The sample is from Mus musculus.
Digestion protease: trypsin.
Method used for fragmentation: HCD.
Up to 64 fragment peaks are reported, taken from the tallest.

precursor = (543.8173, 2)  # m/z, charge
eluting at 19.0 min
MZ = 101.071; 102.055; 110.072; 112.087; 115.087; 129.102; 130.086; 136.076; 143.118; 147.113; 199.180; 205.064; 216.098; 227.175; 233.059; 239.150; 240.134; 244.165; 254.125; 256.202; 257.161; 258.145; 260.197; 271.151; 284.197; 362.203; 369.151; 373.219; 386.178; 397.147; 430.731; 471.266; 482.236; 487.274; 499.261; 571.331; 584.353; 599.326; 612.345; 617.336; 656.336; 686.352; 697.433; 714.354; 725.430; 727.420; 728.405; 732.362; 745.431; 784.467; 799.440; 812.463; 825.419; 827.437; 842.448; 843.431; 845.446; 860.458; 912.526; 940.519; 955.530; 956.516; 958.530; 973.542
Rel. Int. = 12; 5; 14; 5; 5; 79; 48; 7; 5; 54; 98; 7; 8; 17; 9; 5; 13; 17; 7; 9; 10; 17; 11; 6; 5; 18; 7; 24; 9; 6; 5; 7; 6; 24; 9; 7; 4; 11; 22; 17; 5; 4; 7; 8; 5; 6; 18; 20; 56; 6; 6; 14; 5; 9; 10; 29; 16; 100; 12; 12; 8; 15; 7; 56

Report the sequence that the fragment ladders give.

At charge 2+, a precursor m/z of 543.8173 gives a neutral mass of 1085.620 Da.

y series, read from the C-terminus, starting from water plus a proton (19.018):
y1 147.113: +128.095 = K
y3 362.203: +215.090 = a mass that would fit N + T, or Q + S
y(n) 745.431: +383.228 = an unresolved gap
y(n) 860.458: +115.027 = D
y(n) 973.542: +113.084 = L/I
MH+ exceeds the last y ion by 113.09, corresponding to L/I

b ions read from the N-terminal end; the starting point is a proton (1.007):
b2 227.175: +226.168 = perhaps L/I + L/I
b(n) 612.345: +385.170 = an unresolved gap
b(n) 725.430: +113.085 = L/I
b(n) 812.463: +87.033 = S
b(n) 940.519: +128.056 = Q
Gap from the last b ion to MH+ - H2O: 128.10 = K

The complement of y 745.431 lies 270.14 from b 612.345: a mass that would fit N + R

These steps get as far as LLD{270.14}LSQK, leaving the gaps open. Read L as L or I.

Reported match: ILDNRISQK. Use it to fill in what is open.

Gap 270.14 -> NR (270.144)
Whole peptide: calculated 1085.619 Da, measured 1085.620.

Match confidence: 99%
Matched peaks: imm. Q at 101.071 | imm. R-NH3 at 112.087 | y1-H2O at 129.102 | y1-NH3 at 130.086 | y1 at 147.113 | a2 at 199.180 | int. SQ at 216.098 | b2 at 227.175 | y2-H2O at 257.161 | y2-NH3 at 258.145 | int. NR at 271.151 | y3 at 362.203 | y6(2+) at 373.219 | int. DNR at 386.178 | y7(2+) at 430.731 | int. NRIS at 471.266 | y8(2+) at 487.274 | int. LDNR at 499.261 | a5 at 584.353 | b5 at 612.345 | a6 at 697.433 | b6 at 725.430 | y6-H2O at 727.420 | y6-NH3 at 728.405 | y6 at 745.431 | a7 at 784.467 | b7 at 812.463 | y7-H2O at 842.448 | y7-NH3 at 843.431 | y7 at 860.458 | a8 at 912.526 | b8 at 940.519 | y8-H2O at 955.530 | y8-NH3 at 956.516 | y8 at 973.542